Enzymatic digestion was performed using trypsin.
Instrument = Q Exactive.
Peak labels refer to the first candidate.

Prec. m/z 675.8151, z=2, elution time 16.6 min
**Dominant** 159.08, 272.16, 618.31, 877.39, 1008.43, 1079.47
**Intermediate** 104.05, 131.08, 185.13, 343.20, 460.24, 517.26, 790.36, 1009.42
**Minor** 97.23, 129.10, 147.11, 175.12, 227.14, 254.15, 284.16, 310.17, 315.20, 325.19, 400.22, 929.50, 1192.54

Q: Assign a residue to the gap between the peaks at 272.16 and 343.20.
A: Between the peaks lies a gap of 71.04, matching alanine (A), for which the residue mass is 71.04.

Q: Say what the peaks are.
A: 147.11 -> y1, 460.24 -> y4, 517.26 -> y5, 618.31 -> y6, 790.36 -> y8, 877.39 -> y9, 1008.43 -> y10, 1079.47 -> y11, 1192.54 -> y12, 159.08 -> b2, 272.16 -> b3, 343.20 -> b4, 129.10 -> y1-H2O, 254.15 -> b3-H2O, 325.19 -> b4-H2O, 131.08 -> a2, 315.20 -> a4, 185.13 -> AL internal, 104.05 -> imm M

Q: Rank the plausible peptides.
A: SALAMSGDTGPTDK - 0.99